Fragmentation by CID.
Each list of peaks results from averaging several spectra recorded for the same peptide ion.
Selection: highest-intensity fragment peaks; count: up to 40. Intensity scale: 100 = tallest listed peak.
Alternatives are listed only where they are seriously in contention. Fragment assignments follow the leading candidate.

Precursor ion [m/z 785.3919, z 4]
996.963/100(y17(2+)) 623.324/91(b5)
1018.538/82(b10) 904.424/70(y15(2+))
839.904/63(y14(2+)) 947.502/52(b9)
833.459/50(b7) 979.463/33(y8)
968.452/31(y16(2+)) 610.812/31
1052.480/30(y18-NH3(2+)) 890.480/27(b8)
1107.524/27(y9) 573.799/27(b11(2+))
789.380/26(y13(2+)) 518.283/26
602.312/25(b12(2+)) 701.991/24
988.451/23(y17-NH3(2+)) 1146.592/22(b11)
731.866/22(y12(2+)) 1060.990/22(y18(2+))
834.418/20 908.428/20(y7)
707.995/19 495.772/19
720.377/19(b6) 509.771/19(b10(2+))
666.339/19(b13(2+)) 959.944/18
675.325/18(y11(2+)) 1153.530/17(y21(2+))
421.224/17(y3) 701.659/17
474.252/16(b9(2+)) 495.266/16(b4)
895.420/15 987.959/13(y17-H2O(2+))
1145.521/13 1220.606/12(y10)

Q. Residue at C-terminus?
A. It is lysine (K).

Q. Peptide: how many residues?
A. The peptide has 28 residues.

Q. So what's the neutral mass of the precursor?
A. From (m/z − 1.00728) × 4 we get 3137.538 Da.

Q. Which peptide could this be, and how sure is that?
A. IMIHQPLGGAQGQETDLEIQANEMLHHK
Confidence in the match: very strong

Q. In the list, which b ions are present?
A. b4, b5, b6, b7, b8, b9, b10, b11, b12 and b13.

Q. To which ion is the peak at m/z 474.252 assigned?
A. Peak m/z 474.252 -> b9(2+): the first 9 residues (IMIHQPLGG), charge 2+.